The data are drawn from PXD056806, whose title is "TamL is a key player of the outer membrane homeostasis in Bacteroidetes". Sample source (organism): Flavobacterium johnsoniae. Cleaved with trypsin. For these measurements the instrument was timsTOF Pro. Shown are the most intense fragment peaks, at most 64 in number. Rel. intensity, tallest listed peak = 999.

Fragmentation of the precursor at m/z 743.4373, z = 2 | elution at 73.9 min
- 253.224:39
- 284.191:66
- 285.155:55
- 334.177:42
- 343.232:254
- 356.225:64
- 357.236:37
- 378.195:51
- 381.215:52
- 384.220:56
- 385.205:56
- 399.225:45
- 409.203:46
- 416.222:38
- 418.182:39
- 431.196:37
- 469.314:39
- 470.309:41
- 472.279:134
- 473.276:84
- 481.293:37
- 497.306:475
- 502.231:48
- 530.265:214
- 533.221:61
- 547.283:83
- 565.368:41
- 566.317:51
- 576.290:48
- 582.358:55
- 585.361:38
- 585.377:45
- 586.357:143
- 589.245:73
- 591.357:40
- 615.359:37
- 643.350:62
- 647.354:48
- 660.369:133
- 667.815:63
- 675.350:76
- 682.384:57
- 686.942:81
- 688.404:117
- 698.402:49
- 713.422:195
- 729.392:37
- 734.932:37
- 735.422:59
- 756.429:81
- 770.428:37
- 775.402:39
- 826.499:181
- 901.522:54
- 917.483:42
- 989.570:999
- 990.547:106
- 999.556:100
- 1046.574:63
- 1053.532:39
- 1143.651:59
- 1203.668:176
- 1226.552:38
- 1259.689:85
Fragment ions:
ion	m/z
internal LGN	285.155
y(3)	343.232
b(4)-NH3	381.215
a(5)	469.314
y(4)	472.279
b(5)	497.306
y(5)	585.361
b(6)-NH3	643.350
b(6)	660.369
y(6)	713.422
parent-NH3++	734.932
b(7)-NH3	756.429
y(7)	826.499
b(8)	901.522
y(8)	989.570
b(10)	1143.651
y(11)	1259.689
Proposed peptides: {"LLGNVYLQIEPVK": "99%"}
Formula: C70H116N16O19
Theoretical neutral mass: 1484.8603 Da
Precursor mass error: -0.1 ppm
Matched intensity: 50%
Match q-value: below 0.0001
Source protein: SusC-like TonB-dependent receptor (Fjoh_0782, A5FLW0)
Protein's organism: Flavobacterium johnsoniae
Observed mass: 1484.860 Da